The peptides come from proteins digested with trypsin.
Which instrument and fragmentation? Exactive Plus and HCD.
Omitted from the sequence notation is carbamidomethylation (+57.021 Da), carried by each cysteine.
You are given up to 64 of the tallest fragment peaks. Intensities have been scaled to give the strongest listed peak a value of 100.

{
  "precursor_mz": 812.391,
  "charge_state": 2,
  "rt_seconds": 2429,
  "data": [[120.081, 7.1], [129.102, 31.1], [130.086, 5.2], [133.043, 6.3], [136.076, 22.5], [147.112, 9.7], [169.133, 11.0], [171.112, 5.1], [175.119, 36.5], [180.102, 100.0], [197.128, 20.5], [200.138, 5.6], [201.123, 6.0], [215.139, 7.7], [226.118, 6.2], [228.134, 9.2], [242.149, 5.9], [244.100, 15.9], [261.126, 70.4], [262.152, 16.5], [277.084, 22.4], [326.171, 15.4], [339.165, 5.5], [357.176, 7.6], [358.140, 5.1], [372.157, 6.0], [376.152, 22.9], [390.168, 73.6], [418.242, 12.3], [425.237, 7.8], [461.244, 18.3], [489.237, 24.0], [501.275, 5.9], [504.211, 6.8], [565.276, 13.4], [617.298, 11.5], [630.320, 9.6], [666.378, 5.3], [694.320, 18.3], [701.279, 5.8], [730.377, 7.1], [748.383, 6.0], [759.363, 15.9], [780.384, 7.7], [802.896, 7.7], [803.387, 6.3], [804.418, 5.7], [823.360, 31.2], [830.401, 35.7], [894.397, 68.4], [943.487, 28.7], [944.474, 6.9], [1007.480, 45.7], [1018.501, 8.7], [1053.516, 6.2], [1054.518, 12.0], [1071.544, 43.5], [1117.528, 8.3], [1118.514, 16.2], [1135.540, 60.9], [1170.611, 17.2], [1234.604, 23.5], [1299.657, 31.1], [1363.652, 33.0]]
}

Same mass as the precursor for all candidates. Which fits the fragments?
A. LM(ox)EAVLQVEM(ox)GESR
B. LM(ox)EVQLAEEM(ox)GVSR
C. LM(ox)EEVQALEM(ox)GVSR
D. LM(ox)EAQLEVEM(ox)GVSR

Choice B (LM(ox)EVQLAEEM(ox)GVSR). b and y ions that find a matching peak: 7 for A, 16 for B, 9 for C and 9 for D.

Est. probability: 99%
Peak labels: y1 (175.119) | b2-CH4SO (197.128) | internal-VQ-CO (200.138) | internal-VQ (228.134) | internal-QL (242.149) | b2 (261.126) | y2 (262.152) | internal-M(ox)E (277.084) | b3-CH4SO (326.171) | internal-EVQ-H2O (339.165) | internal-EVQ (357.176) | internal-M(ox)EV-H2O (358.140) | b3-H2O (372.157) | internal-M(ox)EV (376.152) | b3 (390.168) | y4 (418.242) | b4-CH4SO (425.237) | a4 (461.244) | b4 (489.237) | y5-CH4SO (501.275) | internal-M(ox)EVQ (504.211) | y5 (565.276) | b5 (617.298) | y6-CH4SO (630.320) | b6-CH4SO (666.378) | y6 (694.320) | b6 (730.377) | y7-CH4SO (759.363) | p-H2O^2 (803.387) | y7 (823.360) | y8-CH4SO (830.401) | y8 (894.397) | y9-CH4SO (943.487) | y9 (1007.480) | y10-CH4SO (1071.544) | y10-H2O (1117.528) | y10-NH3 (1118.514) | y10 (1135.540) | y11-CH4SO (1170.611) | y11 (1234.604) | y12-CH4SO (1299.657) | y12 (1363.652)